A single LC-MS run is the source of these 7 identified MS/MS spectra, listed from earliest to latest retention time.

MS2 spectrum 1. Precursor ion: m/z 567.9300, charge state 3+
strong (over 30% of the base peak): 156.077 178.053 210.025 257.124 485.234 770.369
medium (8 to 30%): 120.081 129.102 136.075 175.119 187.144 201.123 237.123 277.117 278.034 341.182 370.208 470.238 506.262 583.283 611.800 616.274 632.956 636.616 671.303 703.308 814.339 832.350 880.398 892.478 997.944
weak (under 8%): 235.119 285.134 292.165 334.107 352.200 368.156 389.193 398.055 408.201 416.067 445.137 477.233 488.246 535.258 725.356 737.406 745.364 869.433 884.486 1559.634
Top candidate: TYKYDVVESMDITH selected as M+1 (0.99)
Calculated mass: 1699.7763 Da
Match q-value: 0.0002
Labelled peaks:
Y immonium 136.075
y1 156.077
a2 237.123
y2 257.124
int. SMD 334.107
y3-H2O 352.200
y3 370.208
int. YDVV 477.233
y4 485.234
int. KYDV 506.262
y5 616.274
b5 671.303
y6 703.308
b6 770.369
y7-H2O 814.339
y7 832.350
b7 869.433

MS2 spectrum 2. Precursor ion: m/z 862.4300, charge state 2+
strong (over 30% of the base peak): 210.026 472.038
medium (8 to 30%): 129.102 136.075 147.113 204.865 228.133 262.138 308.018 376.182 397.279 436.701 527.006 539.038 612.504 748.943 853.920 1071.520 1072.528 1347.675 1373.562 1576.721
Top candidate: DVLRDAVGNMYLNDK selected as M+1 (0.90)
Calculated mass: 1721.8407 Da
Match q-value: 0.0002
Labelled peaks:
y1-H2O 129.102
Y immonium 136.075
y1 147.113
int. AVG 228.133
y2 262.138
y3 376.182
b10 1071.520
b10 iso1 1072.528
b12 1347.675
b14 1576.721

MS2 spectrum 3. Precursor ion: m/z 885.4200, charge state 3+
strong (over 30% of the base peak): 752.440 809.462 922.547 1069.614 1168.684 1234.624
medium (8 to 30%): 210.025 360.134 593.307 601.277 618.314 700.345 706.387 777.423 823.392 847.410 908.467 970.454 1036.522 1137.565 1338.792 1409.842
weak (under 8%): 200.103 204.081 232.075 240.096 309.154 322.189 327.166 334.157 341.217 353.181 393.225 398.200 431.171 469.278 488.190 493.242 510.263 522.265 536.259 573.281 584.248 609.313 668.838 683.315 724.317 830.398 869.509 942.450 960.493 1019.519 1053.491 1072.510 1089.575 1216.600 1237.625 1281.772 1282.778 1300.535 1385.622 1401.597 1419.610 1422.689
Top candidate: AIHQNC[Carbamidomethyl]VFTC[Carbamidomethyl]STPTQMAIAEAFR selected as M+1 (0.99)
Calculated mass: 2652.2247 Da
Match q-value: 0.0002
Labelled peaks:
int. PTQ-H2O 309.154
b3 322.189
int. PTQ 327.166
y3 393.225
y4 522.265
b9++ 536.259
y5 593.307
y6 706.387
b6 724.317
y7 777.423
b7 823.392
y8 908.467
b8 970.454
y9 1036.522
b9-H2O 1053.491
y10 1137.565
y11-H2O 1216.600
y11 1234.624
b11-H2O 1300.535
b12-H2O 1401.597
b12 1419.610
y13 1422.689

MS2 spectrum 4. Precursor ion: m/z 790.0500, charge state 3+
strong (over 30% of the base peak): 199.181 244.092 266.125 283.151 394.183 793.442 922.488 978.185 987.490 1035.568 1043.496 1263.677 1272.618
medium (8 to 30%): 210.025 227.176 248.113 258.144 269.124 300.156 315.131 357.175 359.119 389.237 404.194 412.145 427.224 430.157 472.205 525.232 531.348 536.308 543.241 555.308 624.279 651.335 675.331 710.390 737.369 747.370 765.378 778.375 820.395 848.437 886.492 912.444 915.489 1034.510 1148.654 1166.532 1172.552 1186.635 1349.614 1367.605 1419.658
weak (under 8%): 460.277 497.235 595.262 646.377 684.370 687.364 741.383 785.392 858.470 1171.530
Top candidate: AGHQPTIDKFTQMFNDFLEK selected as M+1 (0.99)
Calculated mass: 2366.1365 Da
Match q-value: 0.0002
Labelled peaks:
b3-H2O 248.113
y2-H2O 258.144
b3 266.125
y3 389.237
b4 394.183
y4 536.308
y5 651.335
b7-H2O 687.364
y6-H2O 747.370
y6 765.378
b8 820.395
y7 912.444
y16++ 987.490
y8 1043.496
y9 1171.530
y11 1419.658

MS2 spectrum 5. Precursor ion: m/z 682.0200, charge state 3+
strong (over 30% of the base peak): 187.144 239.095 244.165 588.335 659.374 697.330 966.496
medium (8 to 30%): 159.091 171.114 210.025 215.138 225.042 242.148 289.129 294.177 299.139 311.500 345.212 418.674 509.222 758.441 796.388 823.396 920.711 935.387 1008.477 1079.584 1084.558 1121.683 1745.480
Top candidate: TIYAAYLYYYVAGSVTPK selected as M+1 (0.90)
Calculated mass: 2042.0401 Da
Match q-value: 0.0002
Labelled peaks:
int. VA 171.114
a2 187.144
b2 215.138
y2 244.165
y3 345.212
y6 588.335
y7 659.374
y8 758.441
y10 1084.558

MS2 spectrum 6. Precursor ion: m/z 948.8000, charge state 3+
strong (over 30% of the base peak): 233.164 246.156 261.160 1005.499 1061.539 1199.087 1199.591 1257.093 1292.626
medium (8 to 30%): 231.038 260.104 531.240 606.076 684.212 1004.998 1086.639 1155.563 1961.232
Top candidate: LFADSGMIC[Carbamidomethyl]LAAFISPFQEDRLDAR selected as M+1 (0.90)
Calculated mass: 2842.3782 Da
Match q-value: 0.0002
Labelled peaks:
a2 233.164
y2 246.156
b2 261.160
y17++ 1004.998
y17++ iso1 1005.499
y18++ 1061.539
y20++ 1155.563
y21++ 1199.087
y21++ iso1 1199.591

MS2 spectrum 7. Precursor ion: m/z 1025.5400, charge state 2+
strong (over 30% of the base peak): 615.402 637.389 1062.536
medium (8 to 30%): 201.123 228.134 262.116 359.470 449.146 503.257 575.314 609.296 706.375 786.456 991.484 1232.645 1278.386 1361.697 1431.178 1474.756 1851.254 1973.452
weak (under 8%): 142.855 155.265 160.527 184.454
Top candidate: SLFNIIEAVADAVTASQATK selected as M+1 (0.85) / SLFN[Deamidated]IIEAVADAVTASQATK (0.05)
Calculated mass: 2048.0790 Da
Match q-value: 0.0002
Labelled peaks (top candidate):
b2 201.123
b5 575.314
y7 706.375
y11 1062.536
y13 1232.645
y14 1361.697
y15 1474.756

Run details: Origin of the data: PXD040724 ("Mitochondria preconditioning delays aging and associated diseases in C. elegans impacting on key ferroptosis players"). The biological source of the sample is Caenorhabditis elegans. About 4000 worms per sample lysed with a TissueLyser II, in-solution tryptic digestion, micro-SPE clean-up, LC-MS/MS on a Q Exactive. Experimental condition: material: whole worms; extract: tryptic digest of worm lysate. Protease used: trypsin. The data come from Q Exactive.